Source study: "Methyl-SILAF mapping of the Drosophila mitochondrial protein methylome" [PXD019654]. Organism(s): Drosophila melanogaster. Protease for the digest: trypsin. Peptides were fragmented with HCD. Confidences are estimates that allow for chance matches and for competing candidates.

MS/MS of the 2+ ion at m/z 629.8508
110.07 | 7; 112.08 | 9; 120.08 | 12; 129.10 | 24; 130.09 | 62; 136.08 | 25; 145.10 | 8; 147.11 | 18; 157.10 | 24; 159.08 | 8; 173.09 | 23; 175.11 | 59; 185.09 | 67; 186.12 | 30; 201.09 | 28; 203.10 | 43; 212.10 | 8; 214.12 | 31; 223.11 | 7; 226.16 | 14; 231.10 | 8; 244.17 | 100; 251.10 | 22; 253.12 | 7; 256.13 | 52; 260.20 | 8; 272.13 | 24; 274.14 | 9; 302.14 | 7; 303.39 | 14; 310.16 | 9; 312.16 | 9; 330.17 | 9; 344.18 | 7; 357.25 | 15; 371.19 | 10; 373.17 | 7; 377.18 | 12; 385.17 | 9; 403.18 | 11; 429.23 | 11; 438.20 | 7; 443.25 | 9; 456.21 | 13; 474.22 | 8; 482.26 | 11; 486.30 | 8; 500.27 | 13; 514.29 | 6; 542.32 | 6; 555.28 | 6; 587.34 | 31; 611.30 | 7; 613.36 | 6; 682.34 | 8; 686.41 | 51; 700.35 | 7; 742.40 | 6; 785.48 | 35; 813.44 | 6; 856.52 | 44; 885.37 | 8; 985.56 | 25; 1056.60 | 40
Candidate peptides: {"TTAEAVVTEIPK": "very high, 99%"}
Molecular formula: C55H95N13O20
Theoretical neutral mass: 1257.6816 Da
Mass error: +4.3 ppm
Backbone bonds with an ion: 10 of 11
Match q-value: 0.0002
Taxon: Drosophila melanogaster
Measured neutral mass: 1257.687 Da
What each peak is:
y1-H2O+: 129.10
y1-NH3+: 130.09
TA-CO internal: 145.10
y1+: 147.11
TA internal: 173.09
a2+: 175.11
b2-H2O+: 185.09
AE internal: 201.09
b2+: 203.10
y2-H2O+: 226.16
TE internal: 231.10
y2+: 244.17
b3-H2O+: 256.13
AEA internal: 272.13
b3+: 274.14
TAE internal: 302.14
VTE-H2O internal: 312.16
VTE internal: 330.17
TEI internal: 344.18
y3+: 357.25
AEAV internal: 371.19
TAEA internal: 373.17
b4-H2O+: 385.17
b4+: 403.18
VVTE internal: 429.23
VTEI internal: 443.25
b5-H2O+: 456.21
b5+: 474.22
y4+: 486.30
b6-H2O+: 555.28
y5+: 587.34
y6+: 686.41
y7+: 785.48
y8+: 856.52
y9+: 985.56
y10+: 1056.60